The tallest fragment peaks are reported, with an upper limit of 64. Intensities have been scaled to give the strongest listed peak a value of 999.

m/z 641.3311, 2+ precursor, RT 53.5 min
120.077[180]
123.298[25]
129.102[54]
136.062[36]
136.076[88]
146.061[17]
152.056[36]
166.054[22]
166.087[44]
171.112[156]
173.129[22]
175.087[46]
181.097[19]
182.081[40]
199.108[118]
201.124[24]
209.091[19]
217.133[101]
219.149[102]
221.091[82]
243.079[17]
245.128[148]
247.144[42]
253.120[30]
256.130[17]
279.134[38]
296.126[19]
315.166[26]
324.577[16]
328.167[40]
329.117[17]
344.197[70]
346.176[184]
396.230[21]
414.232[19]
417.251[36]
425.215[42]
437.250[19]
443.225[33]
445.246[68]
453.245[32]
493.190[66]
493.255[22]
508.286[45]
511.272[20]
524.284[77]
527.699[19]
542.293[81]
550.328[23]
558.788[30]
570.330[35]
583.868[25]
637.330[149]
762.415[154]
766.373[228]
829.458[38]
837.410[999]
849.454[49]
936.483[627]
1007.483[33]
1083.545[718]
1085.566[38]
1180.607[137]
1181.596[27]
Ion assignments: y7 at 837.410, y9 at 1083.545, y8 at 936.483, y6 at 766.373, b3 at 346.176, a2 at 171.112, y5 at 637.330, internal-PF at 245.128, y10 at 1180.607, b2 at 199.108, internal-FV-CO at 219.149, internal-PF-CO at 217.133, internal-PFV at 344.197, b4 at 445.246, y4 at 508.286, y1 at 166.087, internal-FV at 247.144, b3-H2O at 328.167, a4 at 417.251, b10(2+) at 558.788, y2 at 253.120, b2-H2O at 181.097
ID: TPFVAEERVSF [confident, 99%]
Formula: C59H88N14O18; Precursor mass error: +5.9 ppm; Explained intensity: 70%; Bonds covered: 9 of 10; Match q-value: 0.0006; Protein: WD repeat- and FYVE domain-containing protein 4 (WDFY4, Q6ZS81); Residues: 1278-1288; Measured neutral mass: 1280.648 Da

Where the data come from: The sample is from Homo sapiens. Sample details: strain: C1R.B*35:01; material: B-lymphoblastoid cells; genotype: transfected with HLA-B*35:01; treatment: uninfected; extract: HLA class I peptides immunopurified with W6/32 antibody; fraction: pool 3. The peptides went into the measurement without being digested by a protease. Source instrument: Q Exactive.